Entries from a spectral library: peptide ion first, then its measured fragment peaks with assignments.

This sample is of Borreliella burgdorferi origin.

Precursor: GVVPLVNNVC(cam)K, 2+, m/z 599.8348
86.097 = 0.29 <L/I immonium>
87.056 = 0.02 <N immonium>
101.071 = 0.03
102.055 = 0.05
110.071 = 0.06
120.081 = 0.09
129.102 = 0.51 <a2>
130.086 = 0.08 <y1-NH3>
133.043 = 0.03 <C(cam) immonium>
136.076 = 0.09
140.107 = 0.03
143.118 = 0.03
147.113 = 0.15 <y1>
157.097 = 0.31 <b2>
173.129 = 0.03
174.055 = 0.02
175.119 = 0.10
178.210 = 0.04
183.150 = 0.35 <int PL-CO>
185.093 = 0.04
185.129 = 0.03
185.165 = 0.04
186.124 = 0.03 <int VN-CO>
197.129 = 0.04 <int VP>
201.124 = 0.05
211.145 = 0.35 <int PL>
214.119 = 0.03 <int VN>
215.140 = 0.03
216.099 = 0.04
226.119 = 0.03
227.103 = 0.10
228.135 = 0.04
228.171 = 0.05 <a3>
229.094 = 0.04 <int NN>
240.134 = 0.04
243.134 = 0.03
244.166 = 0.05
256.166 = 0.09 <b3>
257.198 = 0.03
258.145 = 0.05
260.198 = 0.03
270.145 = 0.03
270.182 = 0.03
275.208 = 0.06
276.156 = 0.03
283.177 = 0.03
287.172 = 0.03
307.144 = 0.18 <y2>
310.116 = 0.03
310.213 = 0.06 <int VPL>
313.188 = 0.06
324.229 = 0.04
326.172 = 0.07
328.162 = 0.07 <int VNN>
330.214 = 0.03
353.219 = 0.02 <b4>
374.277 = 0.05
389.241 = 0.06
406.212 = 0.05 <y3>
415.267 = 0.03
423.272 = 0.03
424.257 = 0.04 <int PLVN>
427.231 = 0.02 <int VNNV>
441.284 = 0.06
449.252 = 0.03
453.272 = 0.03
454.269 = 0.04
467.262 = 0.09
472.256 = 0.56 <y8^2+>
484.289 = 0.15
493.278 = 0.03
520.255 = 0.06 <y4>
521.272 = 0.06
521.790 = 0.03 <y9^2+>
538.300 = 0.11 <int PLVNN>
540.315 = 0.02
556.348 = 0.09
582.325 = 0.03
609.373 = 0.04
617.273 = 0.05 <y5-NH3>
620.342 = 0.06
624.275 = 0.03
634.299 = 0.30 <y5>
637.368 = 0.14 <int PLVNNV>
716.341 = 0.03 <y6-NH3>
723.344 = 0.08
733.367 = 0.61 <y6>
743.338 = 0.03
744.339 = 0.04
797.395 = 0.03
814.375 = 0.05
815.378 = 0.06
846.451 = 0.34 <y7>
886.564 = 0.02
926.475 = 0.09 <y8-NH3>
927.467 = 0.05 <y8-NH3 13C>
943.504 = 1.00 <y8>
959.513 = 0.03
1042.572 = 0.03 <y9>
1084.549 = 0.03
Estimated confidence: 99%